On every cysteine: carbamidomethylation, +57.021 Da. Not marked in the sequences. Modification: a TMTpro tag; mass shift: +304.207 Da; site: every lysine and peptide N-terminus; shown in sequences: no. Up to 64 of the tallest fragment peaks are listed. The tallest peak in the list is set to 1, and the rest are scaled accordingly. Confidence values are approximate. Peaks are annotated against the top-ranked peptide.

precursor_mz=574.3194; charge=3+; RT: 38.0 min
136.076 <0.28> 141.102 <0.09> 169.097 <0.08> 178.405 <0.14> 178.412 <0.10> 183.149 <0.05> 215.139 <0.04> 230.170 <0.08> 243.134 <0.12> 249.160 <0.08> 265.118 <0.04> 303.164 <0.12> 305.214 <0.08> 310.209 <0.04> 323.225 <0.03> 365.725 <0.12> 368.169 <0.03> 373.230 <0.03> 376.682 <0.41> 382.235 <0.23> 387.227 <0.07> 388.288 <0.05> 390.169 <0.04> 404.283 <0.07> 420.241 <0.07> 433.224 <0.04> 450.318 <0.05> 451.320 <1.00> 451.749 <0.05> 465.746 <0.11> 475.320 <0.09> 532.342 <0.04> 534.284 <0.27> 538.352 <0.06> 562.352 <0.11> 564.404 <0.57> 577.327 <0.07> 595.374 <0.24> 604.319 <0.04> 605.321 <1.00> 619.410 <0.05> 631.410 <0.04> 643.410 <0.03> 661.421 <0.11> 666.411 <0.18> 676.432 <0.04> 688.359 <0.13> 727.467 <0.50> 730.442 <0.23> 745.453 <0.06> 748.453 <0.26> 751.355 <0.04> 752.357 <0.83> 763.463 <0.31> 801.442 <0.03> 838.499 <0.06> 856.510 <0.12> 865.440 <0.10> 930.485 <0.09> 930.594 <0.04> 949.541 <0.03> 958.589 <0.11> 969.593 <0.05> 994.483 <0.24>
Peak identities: 451.320 y1 +K, 564.404 y2 +L, 727.467 y3 +Y, 856.510 y4 +E, 969.593 y5 +L, 420.241 b1 +D, 534.284 b2 +N, 605.321 b3 +A, 752.357 b4 +M(+15.99), 865.440 b5 +L, 994.483 b6 +E, 838.499 y4-H2O, 688.359 b4-CH4SO, 801.442 b5-CH4SO, 930.485 b6-CH4SO, 577.327 a3, 215.139 LE-CO internal, 243.134 LE internal, 390.169 M(+15.99)LE internal, 136.076 immonium Y, 305.214 tag ion
Sequence: DNAM(+15.99)LEYLK (prob. 0.99)
Modifications: oxidation on M4
Calculated monoisotopic mass: 1719.9363 Da
Precursor mass error: +0.1 ppm
Intensity explained: 57%
Cleavages seen: 8 of 8
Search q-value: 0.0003
Protein match: Ezrin (EZR, P15311)
Position in protein: 185-193
Protein's organism: Homo sapiens
Precursor neutral mass: 1719.936 Da
Order not fixed by the main ion series: none

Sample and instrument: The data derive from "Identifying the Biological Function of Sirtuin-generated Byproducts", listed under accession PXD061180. Material from Homo sapiens was analysed. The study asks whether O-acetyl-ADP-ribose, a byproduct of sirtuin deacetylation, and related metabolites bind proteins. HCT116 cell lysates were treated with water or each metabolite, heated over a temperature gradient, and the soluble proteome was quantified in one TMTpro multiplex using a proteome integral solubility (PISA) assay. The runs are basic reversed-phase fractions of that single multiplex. Experimental condition: strain: HCT116; material: cell lysate; extract: soluble fraction after 48-58 °C heat gradient; multiplexed treatments: water control, O-acetyl-ADP-ribose, ADP-ribose, nicotinamide, NAD, AMP (1 mM each). Proteins were proteolysed with trypsin. Acquired on Orbitrap Fusion Lumos with HCD.